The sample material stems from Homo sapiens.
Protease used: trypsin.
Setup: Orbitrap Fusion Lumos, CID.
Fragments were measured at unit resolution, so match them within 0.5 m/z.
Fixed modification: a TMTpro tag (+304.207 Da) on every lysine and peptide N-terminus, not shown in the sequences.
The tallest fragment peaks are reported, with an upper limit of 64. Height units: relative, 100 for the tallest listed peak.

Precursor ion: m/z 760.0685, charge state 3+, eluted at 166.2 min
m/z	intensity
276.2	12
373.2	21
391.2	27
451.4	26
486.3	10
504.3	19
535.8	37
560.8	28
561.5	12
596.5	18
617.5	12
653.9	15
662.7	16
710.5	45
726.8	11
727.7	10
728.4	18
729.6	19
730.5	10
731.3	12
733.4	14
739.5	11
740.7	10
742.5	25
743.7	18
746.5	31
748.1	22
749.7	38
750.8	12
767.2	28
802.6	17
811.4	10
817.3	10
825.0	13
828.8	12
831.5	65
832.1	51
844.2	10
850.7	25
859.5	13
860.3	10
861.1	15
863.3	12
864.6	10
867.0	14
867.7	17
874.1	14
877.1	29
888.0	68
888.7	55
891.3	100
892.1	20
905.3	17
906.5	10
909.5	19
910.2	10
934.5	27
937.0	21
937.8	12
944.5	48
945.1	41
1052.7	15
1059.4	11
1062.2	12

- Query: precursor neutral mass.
  M = (m/z − 1.00728) × 3 = 2277.184 Da.

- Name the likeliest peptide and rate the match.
  DSLNEAWADLLELLDTR
Reliability: confident, 99%

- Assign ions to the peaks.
  888.0 b13 2+ | 831.5 b12 2+ | 944.5 b14 2+ | 710.5 b10 2+ | 746.5 y6 | 767.2 b11 2+ | 391.2 y3 | 934.5 b6 | 373.2 y3-H2O | 504.3 y4 | 596.5 b8 2+ | 728.4 y6-H2O | 653.9 b9 2+ | 1052.7 b16 2+ | 859.5 y7 | 617.5 y5 | 276.2 y2